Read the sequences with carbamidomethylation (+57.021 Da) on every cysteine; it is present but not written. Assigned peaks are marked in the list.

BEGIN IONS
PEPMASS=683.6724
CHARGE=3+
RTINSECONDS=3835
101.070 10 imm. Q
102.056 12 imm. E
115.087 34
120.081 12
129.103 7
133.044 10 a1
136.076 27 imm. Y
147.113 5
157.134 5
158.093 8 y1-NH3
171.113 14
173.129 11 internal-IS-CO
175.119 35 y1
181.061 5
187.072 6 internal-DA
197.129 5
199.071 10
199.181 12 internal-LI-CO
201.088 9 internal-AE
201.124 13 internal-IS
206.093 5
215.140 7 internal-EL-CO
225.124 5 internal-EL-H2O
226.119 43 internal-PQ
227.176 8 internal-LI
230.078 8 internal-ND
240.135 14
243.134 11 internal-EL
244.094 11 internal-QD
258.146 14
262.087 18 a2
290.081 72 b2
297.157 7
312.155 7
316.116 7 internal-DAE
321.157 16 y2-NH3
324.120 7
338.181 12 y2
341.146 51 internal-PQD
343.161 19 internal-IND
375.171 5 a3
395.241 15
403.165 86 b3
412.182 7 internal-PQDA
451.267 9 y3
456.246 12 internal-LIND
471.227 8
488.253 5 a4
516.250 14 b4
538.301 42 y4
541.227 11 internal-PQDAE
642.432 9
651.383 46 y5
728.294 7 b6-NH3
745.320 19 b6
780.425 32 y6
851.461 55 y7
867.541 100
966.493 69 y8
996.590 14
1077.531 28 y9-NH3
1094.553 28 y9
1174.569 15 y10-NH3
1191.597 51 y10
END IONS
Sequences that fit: {"CELINDLPQDAEISIYR": "99%"}
Monoisotopic mass: 2047.9885 Da
Precursor mass error: +3.4 ppm
Share of listed intensity explained: 77%
Bond coverage: 14 of 16
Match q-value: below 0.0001
Neutral mass: 2047.995 Da

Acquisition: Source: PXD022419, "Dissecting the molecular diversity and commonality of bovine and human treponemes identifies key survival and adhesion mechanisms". Recorded for this sample: material: cell pellet. Protease for the digest: trypsin. Spectrometer: Q Exactive.